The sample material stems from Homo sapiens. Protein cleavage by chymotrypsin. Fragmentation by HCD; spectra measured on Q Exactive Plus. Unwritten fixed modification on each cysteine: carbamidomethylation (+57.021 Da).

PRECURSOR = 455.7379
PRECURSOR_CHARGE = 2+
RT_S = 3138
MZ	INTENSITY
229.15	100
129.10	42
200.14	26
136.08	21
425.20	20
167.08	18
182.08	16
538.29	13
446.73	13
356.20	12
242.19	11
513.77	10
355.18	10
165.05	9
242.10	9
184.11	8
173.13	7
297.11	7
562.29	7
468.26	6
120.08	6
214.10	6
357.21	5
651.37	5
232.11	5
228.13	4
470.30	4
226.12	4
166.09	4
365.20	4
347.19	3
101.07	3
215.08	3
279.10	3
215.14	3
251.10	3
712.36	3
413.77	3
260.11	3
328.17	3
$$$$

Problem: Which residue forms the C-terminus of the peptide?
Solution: Tyrosine, written Y.

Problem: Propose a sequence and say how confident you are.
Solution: QMILKDY
Estimated probability: 0.99

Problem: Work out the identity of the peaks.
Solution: a1 at 101.07; immonium Y at 136.08; y1 at 182.08; a2 at 232.11; b2-18 at 242.10; b2 at 260.11; y2-18 at 279.10; y2 at 297.11; b3-18 at 355.18; b6-18^2 at 356.20; int. LKD at 357.21; b6^2 at 365.20; y3 at 425.20; precursor-18^2 at 446.73; b4-18 at 468.26; int. ILKD at 470.30; y4 at 538.29; y5 at 651.37; b6-17 at 712.36

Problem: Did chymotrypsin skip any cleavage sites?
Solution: 1, after L4.